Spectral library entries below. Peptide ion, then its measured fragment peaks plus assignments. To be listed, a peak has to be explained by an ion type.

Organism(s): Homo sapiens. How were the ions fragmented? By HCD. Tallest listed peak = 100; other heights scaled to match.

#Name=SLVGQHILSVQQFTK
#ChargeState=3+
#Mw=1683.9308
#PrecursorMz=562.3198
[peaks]
173.128|100.0 "a_2"
201.123|35.9 "b_2"
120.081|32.4 "imm. F"
110.072|18.7 "imm. H"
129.102|17.8 "y_1-H2O"
742.917|15.7 "y_13^2+"
950.532|14.6 "y_8"
147.113|10.2 "y_1"
693.373|8.7 "y_12^2+"
837.439|8.0 "y_7"
223.155|7.6 "int HI-CO"
130.087|7.5 "y_1-NH3"
251.149|7.2 "int HI"
101.071|7.1 "imm. Q"
422.216|7.0 "int VGQH"
1064.612|6.9 "y_9 13C"
248.160|5.9 "y_2"
1063.612|5.9 "y_9"
395.226|5.7 "y_3"
323.148|5.2 "int GQH"
651.346|3.7 "y_5"
436.233|3.6 "int GQHI"
750.413|3.3 "y_6"
735.413|3.1 "b_7"
734.402|2.7 "y_13-NH3^2+"
505.271|2.3 "y_4-H2O"
506.265|2.2 "y_4-NH3"
Certainty: 99%

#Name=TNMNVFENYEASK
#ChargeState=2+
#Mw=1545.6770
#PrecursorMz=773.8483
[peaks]
216.099|100.0 "b_2"
987.446|98.8 "y_8"
840.377|34.2 "y_7"
246.092|32.2 "int NM"
711.332|28.0 "y_6"
1200.559|23.8 "y_10"
305.183|23.5 "y_3"
444.157|21.5 "b_4-NH3"
1086.511|21.3 "y_9"
597.290|17.1 "y_5"
434.227|16.6 "y_4"
560.253|14.8 "b_5"
461.182|14.2 "b_4"
234.146|14.1 "y_2"
129.103|11.7 "y_1-H2O"
822.369|10.9 "y_7-H2O"
347.141|10.8 "b_3"
543.226|10.2 "b_5-NH3"
199.073|10.1 "b_2-NH3"
345.162|10.0 "int MNV"
1331.604|8.9 "y_11"
147.114|8.6 "y_1"
416.216|8.0 "y_4-H2O"
330.111|7.8 "b_3-NH3"
120.082|7.7 "imm. F"
186.125|7.5 "int NV-CO"
198.088|7.0 "b_2-H2O"
278.115|6.7 "int NY"
136.076|6.6 "imm. Y"
969.439|6.5 "y_8-H2O"
329.129|6.4 "b_3-H2O"
389.146|6.3 "int ENY-H2O"
214.120|6.3 "int NV"
407.159|6.0 "int ENY"
391.163|5.9 "int FEN"
478.198|5.7 "int NYEA"
823.358|5.7 "y_7-NH3"
277.120|5.4 "int FE"
364.154|5.4 "int YEA"
130.087|5.1 "y_1-NH3"
216.134|4.8 "y_2-H2O"
188.104|4.8 "a_2"
443.173|4.6 "b_4-H2O"
360.135|4.6 "int NMN"
1183.528|4.6 "y_10-NH3"
694.306|4.5 "y_6-NH3"
Certainty: 99%

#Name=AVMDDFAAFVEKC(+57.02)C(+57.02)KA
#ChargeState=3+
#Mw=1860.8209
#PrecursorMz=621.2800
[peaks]
143.118|100.0 "a_2"
120.081|50.2 "imm. F"
104.053|36.4 "imm. M"
171.113|36.4 "b_2"
894.419|21.5 "y_7"
1112.522|21.3 "y_9"
1041.489|20.6 "y_8"
795.351|18.1 "y_6"
362.103|17.8 "int MDD"
846.361|15.6 "y_14^2+"
666.307|14.1 "y_5"
876.414|12.6 "y_7-H2O"
1183.547|12.0 "y_10"
592.283|11.4 "y_10^2+"
378.130|11.1 "int DDF"
449.165|11.0 "int KC(+57.02)C(+57.02)"
781.342|10.5 "y_13^2+ 13C"
334.141|10.2 "int DFA"
777.345|9.9 "y_6-H2O"
780.840|9.8 "y_13^2+"
201.124|9.2 "y_2-NH3"
520.203|8.6 "y_4-H2O"
219.113|8.6 "int FA"
723.338|7.2 "y_12^2+"
102.056|5.4 "imm. E"
247.075|5.3 "int MD"
263.103|5.1 "int DF"
191.118|4.2 "int FA-CO"
665.817|4.1 "y_11^2+"
Certainty: 99%

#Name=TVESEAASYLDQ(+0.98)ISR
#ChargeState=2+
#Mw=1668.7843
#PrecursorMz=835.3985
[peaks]
982.483|100.0 "y_8"
173.128|89.6 "a_2"
1124.548|72.6 "y_10"
1053.525|66.5 "y_9"
201.123|63.6 "b_2"
1340.622|59.6 "y_12"
895.451|43.2 "y_7"
504.277|33.2 "y_4"
1253.609|32.2 "y_11"
732.390|28.2 "y_6"
1469.673|26.8 "y_13"
136.076|17.8 "imm. Y"
175.119|14.6 "y_1"
330.164|14.1 "b_3"
619.310|12.7 "y_5"
528.229|10.4 "b_5-H2O"
599.264|9.8 "b_6-H2O"
262.149|8.7 "y_2"
217.082|8.0 "int ES"
277.154|7.2 "int YL"
229.119|6.9 "int VE"
Certainty: 99%

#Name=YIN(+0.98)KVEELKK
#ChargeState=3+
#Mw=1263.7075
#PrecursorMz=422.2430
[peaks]
136.076|100.0 "imm. Y"
129.102|47.8 "y_1-H2O"
494.787|38.7 "y_8^2+"
249.159|33.7 "a_2"
745.443|19.2 "y_6"
646.375|16.2 "y_5"
147.113|14.3 "y_1"
244.129|11.3 "int N(+0.98)K"
130.086|10.2 "y_1-NH3"
485.780|8.8 "y_8-H2O^2+"
437.274|8.0 "y_7^2+"
551.330|7.9 "y_9^2+"
275.207|6.5 "y_2"
542.324|5.6 "y_9-H2O^2+"
102.055|4.7 "imm. E"
343.198|2.9 "int N(+0.98)KV"
988.571|2.8 "y_8"
229.117|2.5 "int IN(+0.98)"
388.291|2.5 "y_3"
277.156|2.2 "b_2"
517.333|2.0 "y_4"
628.360|1.9 "y_5-H2O"
257.197|1.5 "y_2-H2O"
101.108|1.4 "imm. K"
Certainty: 99%